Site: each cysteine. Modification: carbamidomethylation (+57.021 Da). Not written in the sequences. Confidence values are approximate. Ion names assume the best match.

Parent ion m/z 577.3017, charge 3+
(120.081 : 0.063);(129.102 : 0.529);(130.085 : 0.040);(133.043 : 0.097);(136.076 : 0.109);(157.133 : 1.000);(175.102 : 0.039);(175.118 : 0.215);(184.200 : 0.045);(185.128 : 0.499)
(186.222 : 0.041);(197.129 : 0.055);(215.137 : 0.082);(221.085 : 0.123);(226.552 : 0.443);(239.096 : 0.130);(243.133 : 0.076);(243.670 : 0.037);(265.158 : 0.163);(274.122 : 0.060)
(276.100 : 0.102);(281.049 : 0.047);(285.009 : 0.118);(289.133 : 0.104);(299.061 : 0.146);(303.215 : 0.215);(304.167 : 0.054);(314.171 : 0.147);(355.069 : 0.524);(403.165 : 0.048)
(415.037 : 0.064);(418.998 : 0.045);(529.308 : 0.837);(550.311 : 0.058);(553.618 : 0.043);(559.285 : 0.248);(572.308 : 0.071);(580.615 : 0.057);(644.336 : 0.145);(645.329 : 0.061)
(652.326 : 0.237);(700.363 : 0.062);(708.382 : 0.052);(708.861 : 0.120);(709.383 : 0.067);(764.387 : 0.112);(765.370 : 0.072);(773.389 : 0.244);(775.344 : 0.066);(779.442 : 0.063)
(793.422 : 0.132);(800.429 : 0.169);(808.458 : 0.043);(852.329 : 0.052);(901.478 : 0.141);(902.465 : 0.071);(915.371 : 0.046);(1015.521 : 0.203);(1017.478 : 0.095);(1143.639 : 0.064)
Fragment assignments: 175.118 (y1 +R), 303.215 (y2 +K), 529.308 (y4 +PE), 265.158 (y4++), 644.336 (y5 +D), 800.429 (y7 +GV), 901.478 (y8 +T), 1015.521 (y9 +N), 572.308 (y10++ +K), 652.326 (y11++ +C), 708.861 (y12++ +I), 773.389 (y13++ +E), 185.128 (b2 +AL), 314.171 (b3 +E), 700.363 (y12-NH3++), 764.387 (y13-H2O++), 157.133 (a2), 215.137 (int. LE-CO), 243.133 (int. LE), 274.122 (int. IC), 289.133 (int. CK), 403.165 (int. EIC), 133.043 (imm. C(cam))
Match: ALEICKNTGVDPEKR, probability 99%
Elemental formula: C72H124N22O25S | Calculated monoisotopic mass: 1728.8829 Da | Explained intensity: 56% | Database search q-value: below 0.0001 | Protein match: Small ribosomal subunit protein uS13 (rpsM, H9UD72) | Residues: 30-44 | Observed mass: 1728.883 Da | Stretches of unproven order: A1-L2, G9-V10, P12-E13

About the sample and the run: The biological material was derived from Fervidobacterium pennivorans DSM 9078. The sample: strain: DSM 9078; genome: CP003260. Digestion protease: trypsin. Spectrometer: Orbitrap Exploris 480.